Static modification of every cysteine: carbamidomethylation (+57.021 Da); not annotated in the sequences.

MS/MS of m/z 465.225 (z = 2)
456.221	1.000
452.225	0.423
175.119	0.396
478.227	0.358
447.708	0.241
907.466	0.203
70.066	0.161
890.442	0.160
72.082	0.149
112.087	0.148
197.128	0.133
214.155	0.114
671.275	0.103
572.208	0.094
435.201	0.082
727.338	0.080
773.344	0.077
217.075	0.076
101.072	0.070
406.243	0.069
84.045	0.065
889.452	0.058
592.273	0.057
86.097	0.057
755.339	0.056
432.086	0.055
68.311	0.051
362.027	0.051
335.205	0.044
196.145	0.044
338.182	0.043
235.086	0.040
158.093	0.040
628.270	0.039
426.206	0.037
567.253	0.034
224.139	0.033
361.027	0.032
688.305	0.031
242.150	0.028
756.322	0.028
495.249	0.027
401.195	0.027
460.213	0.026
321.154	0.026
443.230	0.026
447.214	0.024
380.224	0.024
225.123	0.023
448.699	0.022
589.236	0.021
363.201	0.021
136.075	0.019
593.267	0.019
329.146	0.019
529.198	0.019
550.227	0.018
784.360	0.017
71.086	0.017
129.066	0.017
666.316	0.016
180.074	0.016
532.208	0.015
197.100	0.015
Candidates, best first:
1) QLVDNYR, carrying a sodium ion in place of a proton (+21.982 Da) at an undetermined site	0.90
Neutral mass: 928.435 Da
Fragment annotation: 72.082 is imm. V | 84.045 is imm. Q-NH3 | 86.097 is imm. L/I | 101.072 is a1 | 112.087 is imm. R-NH3 | 136.075 is imm. Y | 158.093 is y1-NH3 | 175.119 is y1 | 214.155 is a2 | 224.139 is b2-H2O | 225.123 is b2-NH3 | 242.150 is b2 | 321.154 is y2-NH3 | 338.182 is y2 | 401.195 is y6²⁺ | 435.201 is y3-NH3 | 452.225 is y3 | 456.221 is parent-H2O²⁺ | 460.213 is b4-H2O | 478.227 is b4 | 572.208 is y4-NH3 | 589.236 is y4 | 592.273 is b5 | 671.275 is y5-NH3 | 688.305 is y5 | 727.338 is a6 | 755.339 is b6 | 784.360 is y6-NH3

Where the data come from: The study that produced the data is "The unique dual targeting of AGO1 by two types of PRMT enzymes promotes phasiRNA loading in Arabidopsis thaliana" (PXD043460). Sample source (organism): Arabidopsis thaliana. Cleaved with trypsin. Tandem mass spectra were obtained on Q Exactive.